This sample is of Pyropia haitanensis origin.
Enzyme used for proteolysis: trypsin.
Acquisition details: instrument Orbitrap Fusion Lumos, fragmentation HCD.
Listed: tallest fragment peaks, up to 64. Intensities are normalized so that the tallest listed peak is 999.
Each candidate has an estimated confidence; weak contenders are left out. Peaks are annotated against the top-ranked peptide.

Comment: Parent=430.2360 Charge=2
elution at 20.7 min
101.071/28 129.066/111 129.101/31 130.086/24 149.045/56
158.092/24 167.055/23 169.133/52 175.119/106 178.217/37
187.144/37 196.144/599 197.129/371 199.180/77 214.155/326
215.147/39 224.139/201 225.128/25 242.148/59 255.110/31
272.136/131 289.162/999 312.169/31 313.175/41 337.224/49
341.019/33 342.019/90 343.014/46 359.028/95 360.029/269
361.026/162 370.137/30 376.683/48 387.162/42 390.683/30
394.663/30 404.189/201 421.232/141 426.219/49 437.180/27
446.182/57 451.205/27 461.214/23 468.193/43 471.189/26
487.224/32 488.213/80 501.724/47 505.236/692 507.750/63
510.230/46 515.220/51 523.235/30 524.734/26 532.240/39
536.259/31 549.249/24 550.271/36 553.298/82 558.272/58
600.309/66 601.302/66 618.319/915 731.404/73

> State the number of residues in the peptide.
7 residues.

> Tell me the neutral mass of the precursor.
Subtract 1.00728 from the m/z and multiply the result by 2: 858.457 Da.

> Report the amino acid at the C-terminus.
Residue: arginine (R).

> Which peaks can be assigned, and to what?
m/z 175.12: y(1)
m/z 289.16: y(2)
m/z 404.19: y(3)
m/z 505.24: y(4)
m/z 618.32: y(5)
m/z 731.40: y(6)
m/z 242.15: b(2)
m/z 158.09: y(1)-NH3
m/z 272.14: y(2)-NH3
m/z 387.16: y(3)-NH3
m/z 487.22: y(4)-H2O
m/z 488.21: y(4)-NH3
m/z 600.31: y(5)-H2O
m/z 224.14: b(2)-H2O
m/z 337.22: b(3)-H2O
m/z 553.30: b(5)-H2O
m/z 101.07: a(1)
m/z 214.16: a(2)
m/z 421.23: parent-H2O(2+)

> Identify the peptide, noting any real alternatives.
{"QILTDNR": "very strong"}

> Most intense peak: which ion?
You are looking at y(2) at m/z 289.162, which corresponds to the last 2 residues (NR), charge 1+.

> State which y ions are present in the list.
y1, y2, y3, y4, y5 and y6.

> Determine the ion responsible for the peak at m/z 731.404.
The peak at m/z 731.404 is the ion y(6), which here means the last 6 residues (ILTDNR), charge 1+.